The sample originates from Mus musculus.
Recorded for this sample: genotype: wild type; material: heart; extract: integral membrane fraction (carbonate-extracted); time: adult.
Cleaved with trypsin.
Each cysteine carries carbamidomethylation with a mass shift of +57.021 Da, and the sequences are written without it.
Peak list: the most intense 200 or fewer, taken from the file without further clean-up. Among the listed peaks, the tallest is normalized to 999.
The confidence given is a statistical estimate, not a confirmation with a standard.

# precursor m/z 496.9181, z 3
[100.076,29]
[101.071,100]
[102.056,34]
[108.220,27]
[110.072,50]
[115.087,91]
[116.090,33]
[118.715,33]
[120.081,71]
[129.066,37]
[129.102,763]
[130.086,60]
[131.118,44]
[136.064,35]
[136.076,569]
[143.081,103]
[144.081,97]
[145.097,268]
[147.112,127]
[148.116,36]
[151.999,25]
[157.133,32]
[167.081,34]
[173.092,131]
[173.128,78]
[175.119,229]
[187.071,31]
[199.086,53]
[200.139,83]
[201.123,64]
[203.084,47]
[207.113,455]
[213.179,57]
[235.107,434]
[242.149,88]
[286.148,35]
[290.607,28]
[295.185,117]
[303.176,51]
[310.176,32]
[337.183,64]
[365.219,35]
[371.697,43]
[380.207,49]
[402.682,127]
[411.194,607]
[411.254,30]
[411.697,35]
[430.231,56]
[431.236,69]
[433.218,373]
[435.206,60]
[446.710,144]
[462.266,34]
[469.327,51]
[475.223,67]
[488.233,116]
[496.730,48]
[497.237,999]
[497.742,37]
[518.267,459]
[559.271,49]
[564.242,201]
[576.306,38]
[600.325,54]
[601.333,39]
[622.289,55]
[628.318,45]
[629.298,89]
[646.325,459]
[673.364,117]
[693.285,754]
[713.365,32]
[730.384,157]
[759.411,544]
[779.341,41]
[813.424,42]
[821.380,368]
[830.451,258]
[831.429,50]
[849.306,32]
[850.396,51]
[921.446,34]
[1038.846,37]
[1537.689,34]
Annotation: y1 = 175.12, y4 = 462.27, y5 = 576.31, y6 = 673.36, y6++ = 337.18, y7 = 730.38, y8 = 831.43, b2 = 201.12, y7-NH3 = 713.37, y8-H2O = 813.42, a2 = 173.13, Imm-Q = 101.07
Best candidate: VTTGGNQTGPNSSIR - good, 90%
Modifications: none; Chemical formula: C59H101N21O24; Calculated mass: 1487.7328 Da; Error: -0.2 ppm; Explained intensity: 9%; Cleavages seen: 7 of 14; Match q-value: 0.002; Protein's organism: Mus musculus; Measured neutral mass: 1487.732 Da